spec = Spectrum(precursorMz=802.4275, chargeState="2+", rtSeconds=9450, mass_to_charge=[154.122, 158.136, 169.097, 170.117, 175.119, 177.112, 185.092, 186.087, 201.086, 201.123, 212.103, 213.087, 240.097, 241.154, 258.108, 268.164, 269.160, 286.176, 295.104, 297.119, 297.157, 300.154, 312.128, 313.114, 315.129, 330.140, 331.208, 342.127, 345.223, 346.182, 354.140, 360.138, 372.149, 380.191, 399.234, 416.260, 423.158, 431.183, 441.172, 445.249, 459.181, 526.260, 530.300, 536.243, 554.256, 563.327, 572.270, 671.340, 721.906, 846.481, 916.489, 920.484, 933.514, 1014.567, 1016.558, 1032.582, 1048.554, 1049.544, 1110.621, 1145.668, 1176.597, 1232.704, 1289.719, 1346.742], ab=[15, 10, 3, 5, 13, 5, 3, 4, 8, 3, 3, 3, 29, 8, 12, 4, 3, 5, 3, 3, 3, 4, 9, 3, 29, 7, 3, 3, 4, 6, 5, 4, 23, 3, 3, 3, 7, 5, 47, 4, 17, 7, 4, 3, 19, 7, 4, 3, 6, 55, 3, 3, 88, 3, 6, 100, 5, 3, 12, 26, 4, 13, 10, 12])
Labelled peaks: y1 +R = 175.119; y3 +GL = 345.223; y4 +A = 416.260; y5 +F = 563.327; y8 +PSV = 846.481; y9 +S = 933.514; y10 +V = 1032.582; y11 +I = 1145.668; y12 +S = 1232.704; y13 +G = 1289.719; y14 +G = 1346.742; b2 +[Acetyl]-SQ = 258.108; b3 +G = 315.129; b4 +G = 372.149; b5 +S = 459.181; b6 +I = 572.270; b7 +V = 671.340; y4-NH3 = 399.234; y9-NH3 = 916.489; y10-H2O = 1014.567; b2-H2O = 240.097; b3-H2O = 297.119; b4-H2O = 354.140; b5-H2O = 441.172; b6-H2O = 554.256; int SP = 185.092; int QG = 186.087; int SI = 201.123; int QGGS = 330.140
Possible peptides:
1. [Acetyl]-SQGGSIVSPSVFAGLR - 99%
PTMs: acetylation on the N-terminus | Precursor mass error: +2.4 ppm | Intensity explained: 75% | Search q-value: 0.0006 | Protein: Uncharacterized protein (CHLRE_07g326300v5, A0A2K3DJJ0) | Position in protein: 2-17 | Species: Chlamydomonas reinhardtii | Observed mass: 1602.840 Da

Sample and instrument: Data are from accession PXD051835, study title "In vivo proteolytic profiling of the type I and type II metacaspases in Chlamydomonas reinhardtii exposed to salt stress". Biological source: Chlamydomonas reinhardtii. Cell lysis, protein N-termini and lysines butyrylated with light (wild type) or heavy 13C4 (mutant) NHS-butyrate, 1:1 mixing, ArgC-like trypsin digestion, SCX N-terminal peptide enrichment, methionine oxidation; nanoLC C18, Q Exactive HF DDA top-8. Sample conditions: material: cells; extract: N-terminal peptides enriched by strong cation exchange; mix: wild type (light label) and metacaspase mutant (heavy label). The sample was digested using trypsin. The measurements used Q Exactive HF as the mass spectrometer and HCD for fragmentation.